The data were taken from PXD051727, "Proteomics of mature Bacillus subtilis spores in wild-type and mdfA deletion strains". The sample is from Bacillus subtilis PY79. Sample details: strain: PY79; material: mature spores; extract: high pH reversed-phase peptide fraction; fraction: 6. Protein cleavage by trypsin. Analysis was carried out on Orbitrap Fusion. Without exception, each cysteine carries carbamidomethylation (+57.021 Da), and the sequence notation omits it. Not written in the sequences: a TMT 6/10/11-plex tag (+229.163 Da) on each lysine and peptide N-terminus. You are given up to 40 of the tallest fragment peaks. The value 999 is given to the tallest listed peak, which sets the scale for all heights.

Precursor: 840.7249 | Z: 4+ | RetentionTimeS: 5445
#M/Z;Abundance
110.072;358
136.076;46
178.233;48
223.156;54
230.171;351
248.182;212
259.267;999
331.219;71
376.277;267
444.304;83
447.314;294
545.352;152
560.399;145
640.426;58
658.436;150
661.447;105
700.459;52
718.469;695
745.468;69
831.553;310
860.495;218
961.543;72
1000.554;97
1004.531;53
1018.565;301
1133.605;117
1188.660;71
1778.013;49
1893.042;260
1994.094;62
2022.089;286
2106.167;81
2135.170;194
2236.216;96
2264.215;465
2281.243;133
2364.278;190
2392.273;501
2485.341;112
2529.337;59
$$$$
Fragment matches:
m/z 376.277: y1 +K
m/z 447.314: y2 +A
m/z 560.399: y3 +I
m/z 661.447: y4 +T
m/z 718.469: y5 +G
m/z 831.553: y6 +L
m/z 331.219: b1 +T
m/z 444.304: b2 +L
m/z 545.352: b3 +T
m/z 658.436: b4 +I
m/z 745.468: b5 +S
m/z 860.495: b6 +D
m/z 961.543: b7 +T
m/z 1018.565: b8 +G
m/z 1188.660: b10 +IG
m/z 1778.013: b13 +MTK
m/z 1893.042: b14 +D
m/z 2022.089: b15 +E
m/z 2135.170: b16 +L
m/z 2264.215: b17 +E
m/z 2392.273: b18 +Q
m/z 2529.337: b19 +H
m/z 700.459: y5-H2O
m/z 640.426: b4-H2O
m/z 1000.554: b8-H2O
m/z 1994.094: a15
m/z 2236.216: a17
m/z 2364.278: a18
m/z 110.072: Imm-H
m/z 230.171: cleaved tag
Candidate: TLTISDTGIGMTKDELEQHLGTIAK
Certainty: 99%
Alternatives: none close
PTMs: only the fixed ones; Chemical formula: C138[13C]12H254N33[15N]3O47S; Theoretical neutral mass: 3358.8626 Da; Intensity explained: 77%; Bonds covered: 21 of 24; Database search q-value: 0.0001; Residues the ladder does not order: I9-G10, M11-K13